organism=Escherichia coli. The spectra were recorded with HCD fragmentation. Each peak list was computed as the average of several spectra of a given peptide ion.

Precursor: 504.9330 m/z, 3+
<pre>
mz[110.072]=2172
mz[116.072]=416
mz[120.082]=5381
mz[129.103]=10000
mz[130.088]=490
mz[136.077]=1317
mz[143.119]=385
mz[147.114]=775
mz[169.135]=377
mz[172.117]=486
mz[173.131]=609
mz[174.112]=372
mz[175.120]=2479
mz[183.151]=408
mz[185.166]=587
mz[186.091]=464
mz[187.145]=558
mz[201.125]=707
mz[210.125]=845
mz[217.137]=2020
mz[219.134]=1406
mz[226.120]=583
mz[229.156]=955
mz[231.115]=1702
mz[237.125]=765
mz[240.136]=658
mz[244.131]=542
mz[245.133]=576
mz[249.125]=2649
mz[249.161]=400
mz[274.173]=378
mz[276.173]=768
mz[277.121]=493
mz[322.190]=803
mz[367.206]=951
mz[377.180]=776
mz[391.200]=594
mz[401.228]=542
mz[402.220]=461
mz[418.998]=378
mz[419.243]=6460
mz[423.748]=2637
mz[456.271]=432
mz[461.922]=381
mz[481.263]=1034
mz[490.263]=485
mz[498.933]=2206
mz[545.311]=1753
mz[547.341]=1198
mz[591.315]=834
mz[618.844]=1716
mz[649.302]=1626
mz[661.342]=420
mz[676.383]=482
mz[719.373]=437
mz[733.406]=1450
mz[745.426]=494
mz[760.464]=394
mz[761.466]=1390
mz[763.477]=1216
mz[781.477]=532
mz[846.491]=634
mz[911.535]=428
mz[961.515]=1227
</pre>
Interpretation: EFFKDLGEKPFR (0.99)
Theoretical neutral mass: 1511.7773 Da | Matched intensity: 55% | Bonds covered: 11 of 11 | Protein: Dual-specificity RNA methyltransferase RlmN (rlmN, P36979) | Residues: 30-41 | Stretches of unproven order: none
Peaks accounted for: {"175.120": "y1", "322.190": "y2", "419.243": "y3", "210.125": "y3^2+", "547.341": "y4", "274.173": "y4^2+", "676.383": "y5", "733.406": "y6", "367.206": "y6^2+", "846.491": "y7", "423.748": "y7^2+", "961.515": "y8", "481.263": "y8^2+", "545.311": "y9^2+", "618.844": "y10^2+", "461.922": "y11^3+", "277.121": "b2", "401.228": "y3-18", "402.220": "y3-17", "649.302": "b5-18", "249.125": "a2", "498.933": "prec-18^3+", "217.137": "int. PF-28", "244.131": "int. KD", "245.133": "int. PF", "276.173": "int. FK", "391.200": "int. FKD", "120.082": "Imm-F"}